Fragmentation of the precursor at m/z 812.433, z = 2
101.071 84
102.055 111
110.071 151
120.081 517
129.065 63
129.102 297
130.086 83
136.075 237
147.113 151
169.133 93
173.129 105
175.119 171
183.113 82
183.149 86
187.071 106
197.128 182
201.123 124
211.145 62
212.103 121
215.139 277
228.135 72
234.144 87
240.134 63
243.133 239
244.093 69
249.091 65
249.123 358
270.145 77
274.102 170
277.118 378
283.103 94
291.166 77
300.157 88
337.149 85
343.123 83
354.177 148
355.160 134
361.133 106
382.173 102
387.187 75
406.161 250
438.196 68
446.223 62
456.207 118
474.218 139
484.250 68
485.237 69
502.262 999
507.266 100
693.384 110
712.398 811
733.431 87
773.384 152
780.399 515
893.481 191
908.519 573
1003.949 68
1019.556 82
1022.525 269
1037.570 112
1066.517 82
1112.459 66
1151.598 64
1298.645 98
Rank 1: LSSGELEPVPLPNSGK
Probability: 0.99
Chemical formula: C71H118N18O25; Monoisotopic mass: 1622.8516 Da; Intensity explained: 42%; Bonds covered: 8 of 15; Taxon: Drosophila melanogaster; Neutral mass: 1622.851 Da; Residues the ladder does not order: L1-S2, S3-E5, P8-V9, P10-L11, P12-N13, S14-G15
Peak identities: Imm-E 102.055 | y1-H2O 129.102 | y1-NH3 130.086 | y1 147.113 | a2 173.129 | b2-H2O 183.113 | b2 201.123 | b3-H2O 270.145 | internal-SGE 274.102 | y3 291.166 | internal-GEL 300.157 | internal-SSGE 361.133 | internal-SGEL 387.187 | a5 446.223 | b5-H2O 456.207 | b5 474.218 | y5-H2O 484.250 | y5-NH3 485.237 | y5 502.262 | y7 712.398 | y9 908.519 | y10-H2O 1019.556 | y10 1037.570

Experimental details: Species of origin: Drosophila melanogaster. Digestion protease: trypsin. Mass spectrometer Q Exactive, fragmentation HCD.